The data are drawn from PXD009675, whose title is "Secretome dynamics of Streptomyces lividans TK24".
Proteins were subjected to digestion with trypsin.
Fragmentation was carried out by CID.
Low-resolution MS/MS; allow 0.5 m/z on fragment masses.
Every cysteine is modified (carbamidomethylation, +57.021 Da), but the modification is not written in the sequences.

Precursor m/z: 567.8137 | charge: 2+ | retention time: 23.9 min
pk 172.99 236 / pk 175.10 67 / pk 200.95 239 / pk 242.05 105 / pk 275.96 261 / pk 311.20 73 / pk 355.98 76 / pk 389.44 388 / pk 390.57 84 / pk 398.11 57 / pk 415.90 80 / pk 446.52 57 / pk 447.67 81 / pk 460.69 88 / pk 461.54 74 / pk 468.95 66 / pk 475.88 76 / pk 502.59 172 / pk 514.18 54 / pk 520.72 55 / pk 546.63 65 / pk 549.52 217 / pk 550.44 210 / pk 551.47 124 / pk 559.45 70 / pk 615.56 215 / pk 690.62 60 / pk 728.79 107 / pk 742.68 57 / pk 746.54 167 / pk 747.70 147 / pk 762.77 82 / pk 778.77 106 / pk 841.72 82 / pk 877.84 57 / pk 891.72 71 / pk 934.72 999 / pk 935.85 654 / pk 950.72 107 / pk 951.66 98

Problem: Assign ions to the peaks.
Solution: y8 934.72 | y8 isotope 935.85 | y3 389.44 | y5 615.56 | y4 502.59 | b7 746.54 | y3 isotope 390.57 | b8-H2O 841.72 | y6 762.77 | y1 175.10

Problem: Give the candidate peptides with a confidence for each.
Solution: TVGDM(+15.99)LLLTR (near certain)